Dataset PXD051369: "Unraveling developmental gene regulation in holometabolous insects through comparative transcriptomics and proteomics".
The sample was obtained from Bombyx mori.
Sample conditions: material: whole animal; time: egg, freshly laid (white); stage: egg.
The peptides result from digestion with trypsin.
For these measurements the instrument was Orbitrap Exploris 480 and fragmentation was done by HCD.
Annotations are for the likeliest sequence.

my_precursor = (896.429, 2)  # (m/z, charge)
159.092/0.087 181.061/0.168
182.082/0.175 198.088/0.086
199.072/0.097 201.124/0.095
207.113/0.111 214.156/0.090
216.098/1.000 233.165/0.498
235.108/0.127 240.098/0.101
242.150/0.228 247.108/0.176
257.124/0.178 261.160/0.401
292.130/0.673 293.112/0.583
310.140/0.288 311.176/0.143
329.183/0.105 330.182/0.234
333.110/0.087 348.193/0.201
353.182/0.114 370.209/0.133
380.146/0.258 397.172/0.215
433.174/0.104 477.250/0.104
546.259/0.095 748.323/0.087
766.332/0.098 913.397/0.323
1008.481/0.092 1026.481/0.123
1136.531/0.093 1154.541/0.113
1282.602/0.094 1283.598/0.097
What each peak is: 182.082 y1 +Y; 310.140 y2 +Q; 397.172 y3 +S; 261.160 b2 +LF; 348.193 b3 +S; 913.397 b8; 1026.481 b9 +L; 1154.541 b10 +Q; 1282.602 b11 +Q; 292.130 y2-H2O; 293.112 y2-NH3; 380.146 y3-NH3; 330.182 b3-H2O; 477.250 b4-H2O; 1136.531 b10-H2O; 233.165 a2; 198.088 int. SQ-H2O; 201.124 int. LS; 207.113 int. FS-CO; 214.156 int. LQ-CO; 216.098 int. SQ; 235.108 int. FS; 242.150 int. LQ; 257.124 int. QQ; 329.183 int. QLS; 370.209 int. LQQ; 1283.598 b11 isotope
Best match: LFSFSESDLQQLSQY
Assignment confidence: secure
PTMs: none
Molecular formula: C81H118N18O28
Intensity explained: 82%
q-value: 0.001
Measured neutral mass: 1790.843 Da
Termini: one end was not made by the enzyme